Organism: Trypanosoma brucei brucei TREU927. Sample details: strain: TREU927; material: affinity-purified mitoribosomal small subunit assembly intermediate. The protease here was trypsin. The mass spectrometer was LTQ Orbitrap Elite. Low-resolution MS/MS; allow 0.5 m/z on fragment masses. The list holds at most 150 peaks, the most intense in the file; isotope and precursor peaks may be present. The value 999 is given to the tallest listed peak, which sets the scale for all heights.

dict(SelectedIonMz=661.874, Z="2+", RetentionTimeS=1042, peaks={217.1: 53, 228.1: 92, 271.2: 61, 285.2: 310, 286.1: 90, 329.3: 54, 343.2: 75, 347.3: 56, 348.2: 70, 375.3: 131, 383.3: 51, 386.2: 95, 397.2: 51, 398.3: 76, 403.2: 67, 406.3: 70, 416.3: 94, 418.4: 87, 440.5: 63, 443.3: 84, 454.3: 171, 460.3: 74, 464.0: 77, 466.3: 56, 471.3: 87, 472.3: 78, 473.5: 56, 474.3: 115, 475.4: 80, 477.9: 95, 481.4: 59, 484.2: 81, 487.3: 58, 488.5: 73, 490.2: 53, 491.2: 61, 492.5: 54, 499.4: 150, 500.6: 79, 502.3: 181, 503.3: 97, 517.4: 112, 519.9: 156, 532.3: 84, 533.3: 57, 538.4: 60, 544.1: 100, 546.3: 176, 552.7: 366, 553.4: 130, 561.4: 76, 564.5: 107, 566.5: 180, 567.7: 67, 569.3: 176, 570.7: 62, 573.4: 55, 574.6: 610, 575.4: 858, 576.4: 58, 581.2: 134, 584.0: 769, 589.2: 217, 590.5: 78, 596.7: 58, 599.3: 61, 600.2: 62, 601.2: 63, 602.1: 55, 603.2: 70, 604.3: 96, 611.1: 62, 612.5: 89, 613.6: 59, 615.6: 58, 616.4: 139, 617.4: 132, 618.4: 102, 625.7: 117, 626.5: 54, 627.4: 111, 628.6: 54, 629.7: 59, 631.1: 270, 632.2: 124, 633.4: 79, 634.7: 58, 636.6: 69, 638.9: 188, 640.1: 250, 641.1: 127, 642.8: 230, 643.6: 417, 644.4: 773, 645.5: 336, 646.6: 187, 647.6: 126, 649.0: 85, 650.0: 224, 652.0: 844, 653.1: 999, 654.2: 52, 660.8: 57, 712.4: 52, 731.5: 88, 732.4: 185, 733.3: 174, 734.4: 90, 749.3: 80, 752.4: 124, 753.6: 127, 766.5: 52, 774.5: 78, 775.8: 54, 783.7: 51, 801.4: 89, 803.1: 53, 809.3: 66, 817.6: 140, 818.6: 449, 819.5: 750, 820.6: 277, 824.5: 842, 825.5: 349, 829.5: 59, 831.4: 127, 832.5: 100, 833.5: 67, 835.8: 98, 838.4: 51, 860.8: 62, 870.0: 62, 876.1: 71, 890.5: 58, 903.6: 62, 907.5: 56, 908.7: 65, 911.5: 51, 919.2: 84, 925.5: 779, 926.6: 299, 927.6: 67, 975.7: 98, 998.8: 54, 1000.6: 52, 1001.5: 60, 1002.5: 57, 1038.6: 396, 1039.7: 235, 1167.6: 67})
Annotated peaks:
mz,ion
416.3,y3
517.4,y4
824.5,y7
925.5,y8
1038.6,y9
519.9,y9++
584.0,y10++
285.2,b3
481.4,b5-H2O
731.5,b7-H2O
732.4,b7-NH3
471.3,a5
499.4,b5 or y4-H2O
644.4,y6-NH3 or b6-H2O
653.1,parent-H2O++
825.5,y7 isotope
926.6,y8 isotope
1039.7,y9 isotope
Call: GVQLTYSGTIKR [confident, 99%]
Monoisotopic mass: 1321.7354 Da
Share of listed intensity explained: 29%
Bond coverage: 6 of 11
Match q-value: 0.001
Protein: RESC1/2 CYTH-like domain-containing protein (Tb07.22O10.680, Q57XL7)
Precursor neutral mass: 1321.733 Da